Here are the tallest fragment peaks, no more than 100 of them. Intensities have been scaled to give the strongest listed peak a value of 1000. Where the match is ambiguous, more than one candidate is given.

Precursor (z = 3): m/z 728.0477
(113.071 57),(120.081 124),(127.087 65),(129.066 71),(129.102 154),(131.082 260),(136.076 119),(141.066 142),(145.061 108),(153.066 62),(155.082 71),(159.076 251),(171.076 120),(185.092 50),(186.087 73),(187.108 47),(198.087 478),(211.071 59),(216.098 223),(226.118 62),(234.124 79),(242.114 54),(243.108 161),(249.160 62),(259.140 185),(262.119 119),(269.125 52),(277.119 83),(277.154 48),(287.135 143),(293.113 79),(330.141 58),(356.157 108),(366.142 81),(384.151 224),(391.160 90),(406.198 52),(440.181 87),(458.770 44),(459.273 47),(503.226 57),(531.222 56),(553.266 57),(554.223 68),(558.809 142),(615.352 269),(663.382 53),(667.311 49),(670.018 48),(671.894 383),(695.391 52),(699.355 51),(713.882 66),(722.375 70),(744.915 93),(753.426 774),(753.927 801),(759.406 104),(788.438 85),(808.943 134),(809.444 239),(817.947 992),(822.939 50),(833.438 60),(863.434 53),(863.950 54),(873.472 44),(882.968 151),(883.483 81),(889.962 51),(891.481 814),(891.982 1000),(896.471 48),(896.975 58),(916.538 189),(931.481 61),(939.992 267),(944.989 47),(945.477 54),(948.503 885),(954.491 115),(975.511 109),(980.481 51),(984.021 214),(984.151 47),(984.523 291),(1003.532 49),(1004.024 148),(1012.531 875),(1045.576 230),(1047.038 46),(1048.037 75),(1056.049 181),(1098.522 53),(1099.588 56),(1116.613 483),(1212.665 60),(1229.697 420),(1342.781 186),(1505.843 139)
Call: ASGANFEYIIAEKRGKNNTV
ID confidence: 0.99
Modified residues: none
Chemical formula: C95H152N28O31
Calculated mass: 2181.1178 Da
Precursor error: +1.6 ppm
Backbone bonds with an ion: 13 of 19
Protein match: Enoyl-CoA hydratase, mitochondrial (ECHS1, P30084)
Organism: Homo sapiens
Precursor neutral mass: 2181.121 Da
Stretches of unproven order: R14-V20
Marked peaks:
| m/z | ion |
|---|---|
| 891.982 | y15²⁺ iso1 |
| 817.947 | y14²⁺ |
| 948.503 | y16²⁺ |
| 1012.531 | y18²⁺ |
| 891.481 | y15²⁺ |
| 753.927 | y13²⁺ iso1 |
| 753.426 | y13²⁺ |
| 1116.613 | y10 |
| 198.087 | b3-H2O |
| 1229.697 | y11 |
| 671.894 | y12²⁺ |
| 984.523 | y17²⁺ iso1 |
| 615.352 | y11²⁺ |
| 939.992 | y16-NH3²⁺ |
| 131.082 | a2 |
| 159.076 | b2 |
| 809.444 | y14-H2O²⁺ iso1 |
| 1045.576 | y9 |
| 384.151 | b5-NH3 |
| 216.098 | b3 |
| 984.021 | y17²⁺ |
| 916.538 | y8 |
| 1342.781 | y12 |
| 259.140 | a4 |
| 1056.049 | y19²⁺ |
| 243.108 | GAN internal |
| 882.968 | y15-NH3²⁺ |
| 1004.024 | y18-NH3²⁺ |
| 287.135 | b4 |
| 558.809 | y10²⁺ |
| 141.066 | b2-H2O |
| 1505.843 | y13 |
| 808.943 | y14-H2O²⁺ |
| 120.081 | immonium F |
| 136.076 | immonium Y |
| 262.119 | NF internal |
| 975.511 | y17-NH3²⁺ |
| 145.061 | SG internal |
| 744.915 | y13-NH3²⁺ |
| 391.160 | NFE internal |
| 440.181 | FEY internal |
| 788.438 | y7 |
| 277.119 | FE internal |
| 234.124 | NF-CO internal |
| 293.113 | EY internal |
| 186.087 | AN internal |
| 129.066 | GA internal |
| 722.375 | precursor-NH3³⁺ |
| 554.223 | NFEY internal |
| 249.160 | YI-CO internal |
| 1212.665 | y11-NH3 |
| 330.141 | NNT internal |
| 553.266 | FEYI internal |
| 1099.588 | y10-NH3 |
| 531.222 | b6-NH3 |
| 663.382 | y12-NH3²⁺ |
| 406.198 | EYI internal |
| 269.125 | b4-H2O |
| 1003.532 | y18-H2O²⁺ |
| 277.154 | YI internal |
| 459.273 | y8²⁺ iso1 |
| 1047.038 | y19-H2O²⁺ |
| 458.770 | y8²⁺ |

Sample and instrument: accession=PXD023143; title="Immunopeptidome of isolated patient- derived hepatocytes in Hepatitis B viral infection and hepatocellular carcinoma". Sampled organism(s): Homo sapiens. Sample conditions: extract: HLA-I bound peptides (immunoprecipitation). The peptides were not produced by a protease digestion step. MS instrument: Orbitrap Fusion Lumos | fragmentation: HCD.